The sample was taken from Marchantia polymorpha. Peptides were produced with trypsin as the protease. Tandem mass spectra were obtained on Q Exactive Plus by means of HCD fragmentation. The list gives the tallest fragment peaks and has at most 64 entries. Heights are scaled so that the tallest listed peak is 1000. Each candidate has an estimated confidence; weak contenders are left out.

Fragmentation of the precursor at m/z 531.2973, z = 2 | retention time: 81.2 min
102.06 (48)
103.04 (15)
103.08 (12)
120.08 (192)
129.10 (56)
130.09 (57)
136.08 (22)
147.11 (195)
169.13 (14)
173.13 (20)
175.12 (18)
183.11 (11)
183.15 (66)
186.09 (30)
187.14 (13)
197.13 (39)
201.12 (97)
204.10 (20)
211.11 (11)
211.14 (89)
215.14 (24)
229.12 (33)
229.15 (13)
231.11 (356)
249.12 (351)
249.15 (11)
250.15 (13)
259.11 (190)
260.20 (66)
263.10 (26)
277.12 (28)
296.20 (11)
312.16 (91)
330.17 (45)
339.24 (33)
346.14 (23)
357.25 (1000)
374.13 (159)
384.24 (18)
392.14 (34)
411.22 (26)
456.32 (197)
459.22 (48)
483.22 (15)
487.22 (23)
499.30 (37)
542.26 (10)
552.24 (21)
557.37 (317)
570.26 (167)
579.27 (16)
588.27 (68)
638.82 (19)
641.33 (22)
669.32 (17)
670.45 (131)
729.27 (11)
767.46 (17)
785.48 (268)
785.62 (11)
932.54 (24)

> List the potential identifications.
EFDLTVPLK (99%)

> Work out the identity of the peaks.
y3	357.25
a2	249.12
y5	557.37
y7	785.48
y4	456.32
y1	147.11
Imm-F	120.08
b2-H2O	259.11
b3-H2O	374.13
y6	670.45
TV internal	201.12
DLT-H2O internal	312.16
PL internal	211.14
b5-H2O	588.27
y2	260.20
PL-CO internal	183.15
y1-NH3	130.09
y1-H2O	129.10
a1	102.06
DLT internal	330.17
VP internal	197.13
b3	392.14
y3-H2O	339.24
DL internal	229.12
b2	277.12
FD internal	263.10
y8	932.54
LT internal	215.14
b4-H2O	487.22
TV-CO internal	173.13
y7-H2O^2	384.24
y7-H2O	767.46
VP-CO internal	169.13
LT-CO internal	187.14
TV-H2O internal	183.11

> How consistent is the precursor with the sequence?
The expected m/z is 531.2975, making the error -0.4 ppm.